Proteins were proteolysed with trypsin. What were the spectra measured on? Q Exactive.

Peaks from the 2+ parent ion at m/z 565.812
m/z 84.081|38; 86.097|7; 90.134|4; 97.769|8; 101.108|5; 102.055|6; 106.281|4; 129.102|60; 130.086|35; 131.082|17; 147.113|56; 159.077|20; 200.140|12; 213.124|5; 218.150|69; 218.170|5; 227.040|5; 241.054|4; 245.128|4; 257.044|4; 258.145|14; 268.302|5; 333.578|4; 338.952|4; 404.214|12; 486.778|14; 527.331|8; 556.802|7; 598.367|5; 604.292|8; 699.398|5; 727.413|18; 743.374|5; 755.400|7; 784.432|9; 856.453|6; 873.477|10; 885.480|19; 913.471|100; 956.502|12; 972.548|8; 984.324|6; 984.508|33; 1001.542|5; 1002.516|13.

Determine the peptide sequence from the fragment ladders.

Given a precursor m/z of 565.812 and a charge of 2+, the neutral mass equals 1129.609 Da.

y fragments, read from the C-terminus, starting with one water and one proton (19.018):
y1 147.113: +128.095 = K
y2 218.150: +71.037 = A
y(n) 404.214: +186.064 = a gap, perhaps W, or A + D, or E + G
y(n) 604.292: +200.078 = a gap, perhaps A + E
y(n) 873.477: +269.185 = a gap, perhaps L/I + R
y(n) 972.548: +99.071 = V
Beyond the last y ion, up to the whole peptide (MH+): 158.07 = a gap, perhaps A + S, or G + T

Starting from a proton (1.007), the b series reads from the N-terminus:
b2 159.077: +158.070 = a gap, perhaps A + S, or G + T
b3 258.145: +99.068 = V
b5 527.331: +269.186 = a gap, perhaps L/I + R
b6 598.367: +71.036 = A
b7 727.413: +129.046 = E
b8 784.432: +57.019 = G
b9 913.471: +129.039 = E
b10 984.508: +71.037 = A
Interval from the last b ion to the full peptide (MH+ less H2O): 128.10 = K

From these steps alone: [158.070 Da]V[269.186 Da]AEGEAK.

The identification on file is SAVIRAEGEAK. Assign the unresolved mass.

Gap 158.070 -> SA (158.069)
Gap 269.186 -> IR (269.185)
Total: 1129.609 Da calculated, 1129.609 Da from the precursor.

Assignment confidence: 0.99
Assigned peaks:
- 147.113: y1
- 218.150: y2
- 404.214: y4
- 604.292: y6
- 873.477: y8
- 972.548: y9
- 486.778: y9^2
- 159.077: b2
- 258.145: b3
- 527.331: b5
- 598.367: b6
- 727.413: b7
- 784.432: b8
- 913.471: b9
- 984.508: b10
- 129.102: y1-18
- 130.086: y1-17
- 200.140: y2-18
- 743.374: y7-17
- 856.453: y8-17
- 131.082: a2
- 885.480: a9
- 556.802: parent-18^2
- 84.081: immonium K-17
- 86.097: immonium L/I
- 101.108: immonium K
- 102.055: immonium E